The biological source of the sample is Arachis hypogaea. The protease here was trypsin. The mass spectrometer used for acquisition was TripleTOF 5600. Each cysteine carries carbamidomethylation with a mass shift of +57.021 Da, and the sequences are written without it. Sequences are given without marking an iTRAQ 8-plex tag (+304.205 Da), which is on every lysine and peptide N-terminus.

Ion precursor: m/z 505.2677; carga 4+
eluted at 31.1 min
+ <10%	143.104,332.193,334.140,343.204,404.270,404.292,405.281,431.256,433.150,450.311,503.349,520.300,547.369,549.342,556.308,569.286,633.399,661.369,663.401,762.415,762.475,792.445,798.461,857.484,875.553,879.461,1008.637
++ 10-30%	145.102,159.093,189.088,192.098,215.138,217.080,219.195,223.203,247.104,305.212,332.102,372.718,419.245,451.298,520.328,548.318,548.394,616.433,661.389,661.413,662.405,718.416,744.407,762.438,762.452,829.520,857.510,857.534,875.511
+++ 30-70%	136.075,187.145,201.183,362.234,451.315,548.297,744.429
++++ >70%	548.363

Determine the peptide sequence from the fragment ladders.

Converting the precursor at m/z 505.2677 (4+) to neutral mass gives 2017.042 Da.

Reading the y ions from the C-terminus, with water plus a proton (19.018) as the start:
y1 451.315: +432.297 = K(+304.21)
y2 548.363: +97.048 = P
y3 663.401: +115.038 = D
y4 792.445: +129.044 = E
y5 879.461: +87.016 = S
From the last y ion to the intact peptide (MH+): 1138.59 = an unassigned stretch

Starting from a proton (1.007), the b series reads from the N-terminus:
b1 362.234: +361.227 = G with the terminal +304.21
b2 548.318: +186.084 = W
b3 661.389: +113.071 = L/I
b4 762.452: +101.063 = T

Joining the ladders at b 762.452 and y 879.461: 377.14 = an unassigned stretch

Putting the steps together: GWLT[gap 377.14]SEDPK. This is not a full sequence. Read L as L or I.

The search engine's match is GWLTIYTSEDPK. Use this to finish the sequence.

- IYT: calculated 377.195, observed 377.14
The whole peptide comes to 2017.098 Da, against 2017.042 measured.

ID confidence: very strong
Interpreted peaks:
451.315,y1 +K
548.363,y2 +P
663.401,y3 +D
792.445,y4 +E
879.461,y5 +S
362.234,b1 +G
548.318,b2 +W
661.389,b3 +L
762.452,b4 +T
744.429,b4-H2O
857.510,b5-H2O
520.328,a2
633.399,a3
187.145,int LT-CO
189.088,int TS
215.138,int LT
136.075,imm(Y)
159.093,imm(W)
305.212,tag ion